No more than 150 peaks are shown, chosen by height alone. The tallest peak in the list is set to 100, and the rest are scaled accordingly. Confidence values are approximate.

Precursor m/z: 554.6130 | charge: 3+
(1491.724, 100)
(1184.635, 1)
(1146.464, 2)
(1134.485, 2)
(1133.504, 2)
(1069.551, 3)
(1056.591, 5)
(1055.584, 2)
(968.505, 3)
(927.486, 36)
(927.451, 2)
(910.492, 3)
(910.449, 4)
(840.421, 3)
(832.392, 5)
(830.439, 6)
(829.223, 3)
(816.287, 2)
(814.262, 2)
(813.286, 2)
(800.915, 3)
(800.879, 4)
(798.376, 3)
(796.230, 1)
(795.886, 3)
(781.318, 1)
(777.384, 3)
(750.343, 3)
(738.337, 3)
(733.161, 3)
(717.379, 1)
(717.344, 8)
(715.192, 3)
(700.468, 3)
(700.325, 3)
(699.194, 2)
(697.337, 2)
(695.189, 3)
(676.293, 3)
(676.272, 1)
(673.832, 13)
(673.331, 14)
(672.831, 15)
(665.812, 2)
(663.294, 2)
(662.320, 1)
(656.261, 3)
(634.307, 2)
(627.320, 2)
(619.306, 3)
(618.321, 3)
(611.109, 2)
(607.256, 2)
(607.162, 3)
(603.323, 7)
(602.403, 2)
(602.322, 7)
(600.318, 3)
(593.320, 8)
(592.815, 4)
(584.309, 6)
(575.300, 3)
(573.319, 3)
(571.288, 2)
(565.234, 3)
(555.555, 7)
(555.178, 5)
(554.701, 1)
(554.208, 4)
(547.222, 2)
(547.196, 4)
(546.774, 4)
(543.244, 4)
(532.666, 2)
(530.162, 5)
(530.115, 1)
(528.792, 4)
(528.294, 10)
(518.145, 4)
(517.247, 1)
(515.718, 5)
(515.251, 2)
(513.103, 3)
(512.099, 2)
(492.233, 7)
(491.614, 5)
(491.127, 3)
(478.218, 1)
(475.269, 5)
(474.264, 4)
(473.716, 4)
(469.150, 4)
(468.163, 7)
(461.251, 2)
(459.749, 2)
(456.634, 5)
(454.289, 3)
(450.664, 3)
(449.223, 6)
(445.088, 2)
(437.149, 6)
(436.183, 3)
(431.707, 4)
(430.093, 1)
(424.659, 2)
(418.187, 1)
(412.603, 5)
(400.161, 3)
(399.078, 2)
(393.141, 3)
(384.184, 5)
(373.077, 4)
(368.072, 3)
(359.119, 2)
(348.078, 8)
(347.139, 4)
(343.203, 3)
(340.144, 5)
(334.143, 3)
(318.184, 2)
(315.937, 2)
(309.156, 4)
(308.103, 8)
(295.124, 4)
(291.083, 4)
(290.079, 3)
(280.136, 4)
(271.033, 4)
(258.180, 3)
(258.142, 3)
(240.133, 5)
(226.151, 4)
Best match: AVFC[+57.0215]EKPIDQDLAR (near certain, 99%)
PTMs: carbamidomethylation on C4; Formula: C72H116N20O23S; Calculated monoisotopic mass: 1660.8243 Da; Error: -4.3 ppm; Intensity explained: 46%; Observed mass: 1660.817 Da
Marked peaks:
240.133: int. EK-H2O
258.142: int. EK
290.079: int. C[+57.0215]E
308.103: int. FC[+57.0215]
318.184: b3
359.119: int. DQD
437.149: int. FC[+57.0215]E
474.264: y4
478.218: b4
528.294: y9^2
528.792: y9^2+i
584.309: y5-H2O
592.815: y10^2
602.322: y5
607.256: b5
672.831: y11^2
673.331: y11^2+i
673.832: y11^2+2i
700.325: y6-NH3
717.344: y6
795.886: y13^2
830.439: y7
832.392: b7
910.449: y8-NH3
927.486: y8
1055.584: y9
1184.635: y10
1491.724: y12

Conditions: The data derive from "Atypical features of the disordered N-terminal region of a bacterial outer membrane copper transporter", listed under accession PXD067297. Material from Caulobacter vibrioides NA1000 was analysed. Conditions of this sample: strain: NA1000; medium: PYE. Enzymatic digestion was performed using trypsin. MS/MS acquired on timsTOF Pro.